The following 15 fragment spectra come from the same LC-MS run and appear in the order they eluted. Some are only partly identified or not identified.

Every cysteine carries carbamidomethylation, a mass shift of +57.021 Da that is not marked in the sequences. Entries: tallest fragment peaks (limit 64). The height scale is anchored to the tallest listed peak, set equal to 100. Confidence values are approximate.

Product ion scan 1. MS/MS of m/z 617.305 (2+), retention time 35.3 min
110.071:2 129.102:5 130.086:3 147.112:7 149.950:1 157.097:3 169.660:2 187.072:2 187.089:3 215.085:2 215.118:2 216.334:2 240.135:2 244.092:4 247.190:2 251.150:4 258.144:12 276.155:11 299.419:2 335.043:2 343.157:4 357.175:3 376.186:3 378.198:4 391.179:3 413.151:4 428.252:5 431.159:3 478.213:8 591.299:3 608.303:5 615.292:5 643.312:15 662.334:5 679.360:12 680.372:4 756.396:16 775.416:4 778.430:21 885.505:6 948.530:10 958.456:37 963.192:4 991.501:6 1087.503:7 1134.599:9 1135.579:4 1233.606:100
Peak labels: 147.11 [y1] | 276.16 [y2] | 391.18 [y3] | 478.21 [y4] | 591.30 [y5] | 662.33 [y6] | 775.42 [y7] | 643.31 [b6] | 756.40 [b7] | 958.46 [b9] | 1087.50 [b10] | 129.10 [y1-H2O] | 130.09 [y1-NH3] | 258.14 [y2-H2O] | 608.30 [prec-H2O 2+] | 1233.61 [prec]
Call: M(ox)LSE(-h2o)IAISDEK [less likely] or M(ox)LS(-h2o)EIAISDEK [less likely]

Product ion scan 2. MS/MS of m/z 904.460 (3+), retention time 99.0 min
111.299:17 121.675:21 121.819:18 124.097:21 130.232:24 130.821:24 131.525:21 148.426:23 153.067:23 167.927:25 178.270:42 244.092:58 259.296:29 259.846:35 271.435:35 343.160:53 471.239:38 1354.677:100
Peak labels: 1354.68 [y12] | 244.09 [b2] | 343.16 [b3]
Call: NEVIIIATGMQGEPVEALSQM(ox)AQHK via the M+1 peak [about even]

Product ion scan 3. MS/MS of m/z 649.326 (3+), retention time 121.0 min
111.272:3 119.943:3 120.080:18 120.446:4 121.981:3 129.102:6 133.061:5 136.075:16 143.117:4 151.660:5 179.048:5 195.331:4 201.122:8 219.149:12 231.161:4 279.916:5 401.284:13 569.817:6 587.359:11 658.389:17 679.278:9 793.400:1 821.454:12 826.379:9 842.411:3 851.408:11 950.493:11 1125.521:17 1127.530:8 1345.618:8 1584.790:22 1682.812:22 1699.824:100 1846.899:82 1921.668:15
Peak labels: 401.28 [y3] | 587.36 [y5] | 658.39 [y6] | 821.45 [y7] | 950.49 [y8] | 1699.82 [y15] | 1846.90 [y16] | 826.38 [b7] | 1125.52 [b10] | 1682.81 [y15-NH3] | 219.15 [a2] | 120.08 [immonium F] | 136.08 [immonium Y]
Call: VFDNSQLVAEYAADIIR, carrying a sodium ion in place of a proton (+21.982 Da) at an undetermined site [highly likely]

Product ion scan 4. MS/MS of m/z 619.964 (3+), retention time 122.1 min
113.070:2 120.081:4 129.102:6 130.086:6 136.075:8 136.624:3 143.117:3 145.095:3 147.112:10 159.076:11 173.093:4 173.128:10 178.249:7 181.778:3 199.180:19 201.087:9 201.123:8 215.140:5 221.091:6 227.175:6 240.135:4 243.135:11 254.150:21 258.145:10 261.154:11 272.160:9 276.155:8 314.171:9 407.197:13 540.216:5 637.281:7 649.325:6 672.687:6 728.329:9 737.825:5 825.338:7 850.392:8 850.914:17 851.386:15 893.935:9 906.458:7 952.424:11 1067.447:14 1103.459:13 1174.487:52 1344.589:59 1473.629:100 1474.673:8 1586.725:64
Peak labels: 147.11 [y1] | 276.16 [y2] | 407.20 [y3] | 649.33 [y5] | 851.39 [y7] | 952.42 [y8] | 1103.46 [y9] | 1174.49 [y10] | 637.28 [y11 2+] | 1344.59 [y12] | 1473.63 [y13] | 1586.73 [y14] | 850.39 [y15 2+] | 893.94 [y16 2+] | 159.08 [b2] | 272.16 [b3] | 906.46 [b9] | 129.10 [y1-H2O] | 130.09 [y1-NH3] | 258.15 [y2-H2O] | 728.33 [y13-H2O 2+] | 254.15 [b3-H2O] | 173.09 [internal-EA-CO] | 173.13 [internal-SL-CO] | 199.18 [internal-LI-CO] | 201.09 [internal-EA] | 201.12 [internal-SL] | 215.14 [internal-IE-CO] | 227.18 [internal-LI] | 243.14 [internal-IE] | 314.17 [internal-IEA]
Call: ASLIEAVAETSDELMEK, carrying a sodium ion in place of a proton (+21.982 Da) at an undetermined site [highly likely]

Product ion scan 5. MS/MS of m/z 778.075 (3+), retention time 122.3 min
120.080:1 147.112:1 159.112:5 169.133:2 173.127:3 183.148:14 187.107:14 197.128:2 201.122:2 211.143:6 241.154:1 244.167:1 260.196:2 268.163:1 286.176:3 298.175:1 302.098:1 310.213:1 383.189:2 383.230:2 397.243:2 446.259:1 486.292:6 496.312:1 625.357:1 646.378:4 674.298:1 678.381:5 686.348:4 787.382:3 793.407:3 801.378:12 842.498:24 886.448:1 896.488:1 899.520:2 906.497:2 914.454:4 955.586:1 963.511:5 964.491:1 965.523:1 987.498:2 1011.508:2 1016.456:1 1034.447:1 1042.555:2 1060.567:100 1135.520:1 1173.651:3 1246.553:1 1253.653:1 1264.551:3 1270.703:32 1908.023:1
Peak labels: 147.11 [y1] | 446.26 [y4] | 646.38 [y6] | 842.50 [y8] | 955.59 [y9] | 965.52 [y18 2+] | 1135.52 [b11] | 1264.55 [b12] | 201.12 [y2-NH3] | 1246.55 [b12-H2O] | 120.08 [immonium F]
Call: IGMTQVFGEN(deam)GELIPVTVVEAK [highly likely]
Modifications: deamidation on N10

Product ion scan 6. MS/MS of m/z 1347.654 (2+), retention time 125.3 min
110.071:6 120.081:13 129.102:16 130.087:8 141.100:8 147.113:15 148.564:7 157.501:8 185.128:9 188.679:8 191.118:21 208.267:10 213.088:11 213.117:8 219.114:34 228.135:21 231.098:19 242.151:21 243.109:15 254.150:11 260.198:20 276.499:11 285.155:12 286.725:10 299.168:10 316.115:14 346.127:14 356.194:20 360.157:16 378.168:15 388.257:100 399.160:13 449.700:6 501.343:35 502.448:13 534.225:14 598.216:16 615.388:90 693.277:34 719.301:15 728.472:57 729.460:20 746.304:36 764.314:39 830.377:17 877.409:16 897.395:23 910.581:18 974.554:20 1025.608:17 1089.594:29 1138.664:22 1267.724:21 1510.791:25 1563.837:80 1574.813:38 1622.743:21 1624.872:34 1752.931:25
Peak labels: 147.11 [y1] | 260.20 [y2] | 388.26 [y4] | 501.34 [y5] | 615.39 [y6] | 728.47 [y7] | 1089.59 [y10] | 1574.81 [y15] | 219.11 [b2] | 693.28 [b6] | 764.31 [b7] | 129.10 [y1-H2O] | 130.09 [y1-NH3] | 910.58 [y9-CH4SO] | 1025.61 [y10-CH4SO] | 1624.87 [y16-CH4SO] | 1752.93 [y17-CH4SO] | 746.30 [b7-H2O] | 191.12 [a2] | 185.13 [internal-AI] | 213.09 [internal-ET-H2O] | 228.14 [internal-IN] | 231.10 [internal-ET] | 242.15 [internal-IQ] | 243.11 [internal-QN] | 285.16 [internal-NIG] | 316.12 [internal-EDA] | 346.13 [internal-TED] | 356.19 [internal-IQN] | 360.16 [internal-FET-H2O] | 378.17 [internal-FET] | 120.08 [immonium F]
Call: AFETEDAIQNGADEIDM(ox)VINIGALK via the M+1 peak [highly likely]
Modifications: oxidation on M17; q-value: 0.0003

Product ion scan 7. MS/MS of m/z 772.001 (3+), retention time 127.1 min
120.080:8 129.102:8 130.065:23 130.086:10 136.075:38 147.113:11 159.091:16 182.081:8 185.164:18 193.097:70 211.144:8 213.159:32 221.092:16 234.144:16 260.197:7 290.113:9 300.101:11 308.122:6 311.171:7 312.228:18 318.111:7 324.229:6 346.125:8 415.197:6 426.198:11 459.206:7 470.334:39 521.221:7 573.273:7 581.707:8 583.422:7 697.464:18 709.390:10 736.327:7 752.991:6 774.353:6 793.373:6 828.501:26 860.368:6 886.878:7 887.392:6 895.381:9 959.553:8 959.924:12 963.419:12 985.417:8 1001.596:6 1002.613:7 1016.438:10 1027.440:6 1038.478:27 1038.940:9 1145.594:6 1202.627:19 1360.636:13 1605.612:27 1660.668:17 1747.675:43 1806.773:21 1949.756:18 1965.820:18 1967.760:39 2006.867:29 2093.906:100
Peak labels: 147.11 [y1] | 234.14 [y2] | 709.39 [y6] | 774.35 [y13 2+] | 1806.77 [y15] | 2006.87 [y17] | 2093.91 [y18] | 752.99 [y19 3+] | 221.09 [b2] | 308.12 [b3] | 1605.61 [b14] | 1967.76 [b17] | 129.10 [y1-H2O] | 130.09 [y1-NH3] | 895.38 [y15-NH3 2+] | 959.92 [y16-NH3 2+] | 1038.94 [y18-NH3 2+] | 290.11 [b3-H2O] | 1949.76 [b17-H2O] | 193.10 [a2] | 120.08 [immonium F] | 136.08 [immonium Y]
Call: GYSAEQMVEELSQDFTNISK plus a calcium ion in place of two protons (+37.947 Da), site not determined [about even]

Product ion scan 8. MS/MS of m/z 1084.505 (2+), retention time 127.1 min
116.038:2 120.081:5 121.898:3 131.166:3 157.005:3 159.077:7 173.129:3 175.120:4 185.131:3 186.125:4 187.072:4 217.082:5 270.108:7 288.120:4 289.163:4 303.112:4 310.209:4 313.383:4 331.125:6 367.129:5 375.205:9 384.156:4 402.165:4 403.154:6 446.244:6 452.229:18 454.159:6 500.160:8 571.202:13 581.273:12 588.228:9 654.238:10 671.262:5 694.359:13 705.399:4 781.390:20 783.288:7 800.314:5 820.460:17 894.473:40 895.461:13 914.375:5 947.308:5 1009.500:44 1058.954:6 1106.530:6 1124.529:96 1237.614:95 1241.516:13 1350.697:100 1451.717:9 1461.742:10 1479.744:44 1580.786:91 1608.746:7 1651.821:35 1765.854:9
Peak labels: 175.12 [y1] | 289.16 [y2] | 452.23 [y3] | 581.27 [y4] | 694.36 [y5] | 781.39 [y6] | 894.47 [y7] | 1009.50 [y8] | 1124.53 [y9] | 1237.61 [y10] | 1350.70 [y11] | 1479.74 [y12] | 1580.79 [y13] | 1651.82 [y14] | 1765.85 [y15] | 187.07 [b2] | 288.12 [b3] | 403.15 [b4] | 588.23 [b6] | 1106.53 [y9-H2O] | 1461.74 [y12-H2O] | 270.11 [b3-H2O] | 500.16 [b5-NH3] | 571.20 [b6-NH3] | 671.26 [b7-H2O] | 800.31 [b8-H2O] | 914.38 [b9-NH3] | 159.08 [a2] | 217.08 [internal-TD] | 331.13 [internal-TDN] | 402.17 [internal-ATDN]
Call: N(deam)ATDNATELIDDLSLEYNR [highly likely]
Modifications: deamidation on N1; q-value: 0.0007

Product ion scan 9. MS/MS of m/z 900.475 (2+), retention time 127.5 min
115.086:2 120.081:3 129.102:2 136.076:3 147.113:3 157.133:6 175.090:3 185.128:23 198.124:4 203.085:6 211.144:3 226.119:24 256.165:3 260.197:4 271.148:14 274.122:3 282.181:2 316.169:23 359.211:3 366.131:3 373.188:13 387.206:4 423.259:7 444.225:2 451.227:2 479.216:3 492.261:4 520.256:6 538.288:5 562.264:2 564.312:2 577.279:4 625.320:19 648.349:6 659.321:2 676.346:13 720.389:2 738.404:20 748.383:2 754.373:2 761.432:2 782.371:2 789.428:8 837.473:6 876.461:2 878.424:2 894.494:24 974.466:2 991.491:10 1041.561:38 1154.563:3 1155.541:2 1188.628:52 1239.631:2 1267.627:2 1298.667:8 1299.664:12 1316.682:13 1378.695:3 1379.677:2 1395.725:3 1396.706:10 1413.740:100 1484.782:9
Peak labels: 147.11 [y1] | 260.20 [y2] | 423.26 [y3] | 538.29 [y4] | 625.32 [y5] | 738.40 [y6] | 837.47 [y7] | 894.49 [y8] | 1041.56 [y9] | 1188.63 [y10] | 1316.68 [y11] | 1413.74 [y12] | 1484.78 [y13] | 185.13 [b2] | 316.17 [b3] | 387.21 [b4] | 129.10 [y1-H2O] | 720.39 [y6-H2O] | 1298.67 [y11-H2O] | 1299.66 [y11-NH3] | 1395.73 [y12-H2O] | 1396.71 [y12-NH3] | 157.13 [a2] | 359.21 [a4] | 175.09 [internal-AM-CO] | 198.12 [internal-PQ-CO] | 203.09 [internal-AM] | 226.12 [internal-PQ] | 274.12 [internal-AMA] | 366.13 [internal-SDY] | 373.19 [internal-PQF] | 444.23 [internal-APQF] | 479.22 [internal-ISDY] | 520.26 [internal-PQFF] | 577.28 [internal-PQFFG] | 676.35 [internal-PQFFGV] | 120.08 [immonium F] | 136.08 [immonium Y]
Call: LAMAPQFFGVISDYLK [almost certain]
Modifications: none; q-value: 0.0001

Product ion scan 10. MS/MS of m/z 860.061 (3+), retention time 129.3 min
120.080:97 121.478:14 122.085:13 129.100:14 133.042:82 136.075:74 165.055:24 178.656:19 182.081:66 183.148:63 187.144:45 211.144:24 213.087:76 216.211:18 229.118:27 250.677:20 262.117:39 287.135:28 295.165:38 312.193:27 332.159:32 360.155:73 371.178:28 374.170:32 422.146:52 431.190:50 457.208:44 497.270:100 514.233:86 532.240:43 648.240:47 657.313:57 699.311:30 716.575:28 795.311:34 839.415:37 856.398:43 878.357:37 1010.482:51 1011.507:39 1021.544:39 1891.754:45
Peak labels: 182.08 [y1] | 295.17 [y2] | 262.12 [b2] | 422.15 [b3] | 648.24 [b5] | 795.31 [b6] | 878.36 [b7-H2O] | 287.14 [internal-TGQ] | 360.16 [internal-PDF] | 374.17 [internal-PEF] | 431.19 [internal-PDFA] | 497.27 [internal-PITGQ] | 532.24 [internal-PDFAT] | 120.08 [immonium F] | 133.04 [immonium C(cam)] | 136.08 [immonium Y]
Call: FNCPEFTSLCPITGQPDFATIY [highly likely]
Modifications: only the fixed ones; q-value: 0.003

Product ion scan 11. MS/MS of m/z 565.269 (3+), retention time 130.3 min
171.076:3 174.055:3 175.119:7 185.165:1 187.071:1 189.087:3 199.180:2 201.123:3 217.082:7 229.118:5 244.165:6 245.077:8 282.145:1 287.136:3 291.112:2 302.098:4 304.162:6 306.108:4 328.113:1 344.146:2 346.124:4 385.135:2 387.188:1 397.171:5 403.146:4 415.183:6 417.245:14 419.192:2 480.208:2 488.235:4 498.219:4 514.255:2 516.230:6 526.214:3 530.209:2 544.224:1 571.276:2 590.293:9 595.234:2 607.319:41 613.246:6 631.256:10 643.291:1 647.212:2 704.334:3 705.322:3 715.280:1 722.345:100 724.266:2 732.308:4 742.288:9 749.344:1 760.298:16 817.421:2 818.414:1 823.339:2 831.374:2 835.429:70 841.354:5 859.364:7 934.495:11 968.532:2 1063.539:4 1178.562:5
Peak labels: 175.12 [y1] | 304.16 [y2] | 417.25 [y3] | 607.32 [y4] | 722.35 [y5] | 835.43 [y6] | 934.50 [y7] | 1063.54 [y8] | 1178.56 [y9] | 217.08 [b2] | 346.12 [b3] | 403.15 [b4] | 516.23 [b5] | 631.26 [b6] | 760.30 [b7] | 859.36 [b8] | 287.14 [y2-NH3] | 590.29 [y4-NH3] | 704.33 [y5-H2O] | 705.32 [y5-NH3] | 817.42 [y6-H2O] | 328.11 [b3-H2O] | 385.14 [b4-H2O] | 498.22 [b5-H2O] | 613.25 [b6-H2O] | 742.29 [b7-H2O] | 841.35 [b8-H2O] | 189.09 [a2] | 488.24 [a5] | 732.31 [a7] | 831.37 [a8] | 187.07 [internal-EG] | 201.12 [internal-LD-CO] | 229.12 [internal-LD] | 245.08 [internal-DE] | 302.10 [internal-DEG] | 306.11 [internal-DW(kyn)] | 344.15 [internal-DEV] | 415.18 [internal-DEGL] | 419.19 [internal-IDW(kyn)]
Call: TDEGLDEVIDW(kyn)IER [highly likely]
Modifications: oxidation to kynurenine on W11; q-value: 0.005

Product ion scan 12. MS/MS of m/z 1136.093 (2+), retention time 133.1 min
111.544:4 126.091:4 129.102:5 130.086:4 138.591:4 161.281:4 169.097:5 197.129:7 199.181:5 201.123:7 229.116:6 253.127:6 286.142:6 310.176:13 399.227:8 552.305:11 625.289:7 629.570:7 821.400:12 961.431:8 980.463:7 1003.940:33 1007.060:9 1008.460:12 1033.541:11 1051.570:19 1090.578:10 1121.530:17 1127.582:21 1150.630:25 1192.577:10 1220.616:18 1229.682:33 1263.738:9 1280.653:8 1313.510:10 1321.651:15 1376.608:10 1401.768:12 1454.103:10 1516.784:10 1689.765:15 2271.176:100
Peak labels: 310.18 [y2] | 552.31 [y4] | 1051.57 [y9] | 1150.63 [y10] | 1263.74 [y11] | 1007.06 [y17 2+] | 1008.46 [b8] | 1121.53 [b9] | 1220.62 [b10] | 129.10 [y1-H2O] | 130.09 [y1-NH3] | 1033.54 [y9-H2O] | 625.29 [b5-H2O] | 980.46 [a8] | 1127.58 [prec-NH3 2+] | 2271.18 [prec] | 399.23 [internal-EVK(ac)] | 126.09 [immonium K(ac)-NH3]
Call: EEVK(ac)DIDHIVGTLLDELYK [less likely]

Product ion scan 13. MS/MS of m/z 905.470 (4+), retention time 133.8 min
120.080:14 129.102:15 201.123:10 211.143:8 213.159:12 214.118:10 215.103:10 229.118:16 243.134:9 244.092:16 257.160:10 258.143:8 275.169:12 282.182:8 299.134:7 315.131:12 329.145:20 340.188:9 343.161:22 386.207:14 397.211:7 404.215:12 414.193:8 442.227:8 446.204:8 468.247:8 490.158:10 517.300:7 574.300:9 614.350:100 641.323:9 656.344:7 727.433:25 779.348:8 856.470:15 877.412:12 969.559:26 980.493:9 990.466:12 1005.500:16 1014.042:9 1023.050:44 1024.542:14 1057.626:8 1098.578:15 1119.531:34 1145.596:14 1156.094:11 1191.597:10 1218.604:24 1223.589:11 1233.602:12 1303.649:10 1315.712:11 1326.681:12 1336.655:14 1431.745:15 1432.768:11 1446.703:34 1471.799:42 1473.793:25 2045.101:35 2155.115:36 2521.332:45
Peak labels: 275.17 [y2] | 404.22 [y3] | 517.30 [y4] | 614.35 [y5] | 727.43 [y6] | 856.47 [y7] | 969.56 [y8] | 1471.80 [y12] | 2045.10 [y17] | 1023.05 [y17 2+] | 214.12 [b3] | 329.15 [b4] | 442.23 [b5] | 877.41 [b9] | 1119.53 [b11] | 1218.60 [b12] | 1446.70 [b14] | 129.10 [y1-H2O] | 257.16 [y2-H2O] | 258.14 [y2-NH3] | 386.21 [y3-H2O] | 1014.04 [y17-H2O 2+] | 2155.12 [y18-H2O] | 201.12 [internal-DL-CO] | 211.14 [internal-PL] | 213.16 [internal-VL] | 215.10 [internal-VD] | 229.12 [internal-DL] | 243.13 [internal-LE] | 244.09 [internal-DQ] | 299.13 [internal-PNS] | 340.19 [internal-ELP] | 446.20 [internal-PNSF] | 468.25 [internal-PLEQ] | 574.30 [internal-PNSFK] | 120.08 [immonium F]
Call: GGVDLANEVLEVIDQPNSFKPLYELELPLEQK plus a sodium ion in place of a proton (+21.982 Da), site not determined [highly likely]

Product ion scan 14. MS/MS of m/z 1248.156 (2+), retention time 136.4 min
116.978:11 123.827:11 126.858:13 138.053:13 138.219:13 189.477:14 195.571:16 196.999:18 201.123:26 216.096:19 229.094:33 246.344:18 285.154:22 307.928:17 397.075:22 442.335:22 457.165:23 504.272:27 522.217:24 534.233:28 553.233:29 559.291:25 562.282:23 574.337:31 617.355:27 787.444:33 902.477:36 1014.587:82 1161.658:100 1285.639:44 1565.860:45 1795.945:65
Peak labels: 504.27 [y4] | 617.36 [y5] | 787.44 [y6] | 1014.59 [y8] | 1161.66 [y9] | 1565.86 [y12] | 1795.95 [y14] | 229.09 [b2] | 457.17 [b5-NH3] | 201.12 [internal-SL]
Call: NNTGSLIETYQIFLNK(ac)LEDLK [less likely]

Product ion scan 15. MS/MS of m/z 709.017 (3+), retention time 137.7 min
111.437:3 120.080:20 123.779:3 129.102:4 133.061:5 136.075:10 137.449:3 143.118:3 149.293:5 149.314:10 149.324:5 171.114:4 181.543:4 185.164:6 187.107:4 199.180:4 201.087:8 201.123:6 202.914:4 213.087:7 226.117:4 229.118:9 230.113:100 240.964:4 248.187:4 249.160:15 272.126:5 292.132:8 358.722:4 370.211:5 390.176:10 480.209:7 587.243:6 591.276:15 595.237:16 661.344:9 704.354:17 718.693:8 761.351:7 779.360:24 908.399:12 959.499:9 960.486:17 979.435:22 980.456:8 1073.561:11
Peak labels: 480.21 [y3] | 595.24 [y4] | 779.36 [y6] | 390.18 [y6 2+] | 908.40 [y7] | 979.44 [y8] | 661.34 [b6] | 129.10 [y1-H2O] | 761.35 [y6-H2O] | 249.16 [a2] | 272.13 [internal-AEA] | 136.08 [immonium Y]
Call: YIIAEALSDAVAEALDW(diox)DK [about even]

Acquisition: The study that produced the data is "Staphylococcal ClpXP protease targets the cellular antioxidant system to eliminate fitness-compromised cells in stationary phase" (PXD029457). Taxon: Staphylococcus aureus. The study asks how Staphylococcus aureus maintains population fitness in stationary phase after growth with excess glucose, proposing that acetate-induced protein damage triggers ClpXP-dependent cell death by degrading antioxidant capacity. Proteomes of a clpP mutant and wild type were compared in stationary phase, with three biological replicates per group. Digestion enzyme: trypsin. These spectra were measured on Orbitrap Fusion Lumos.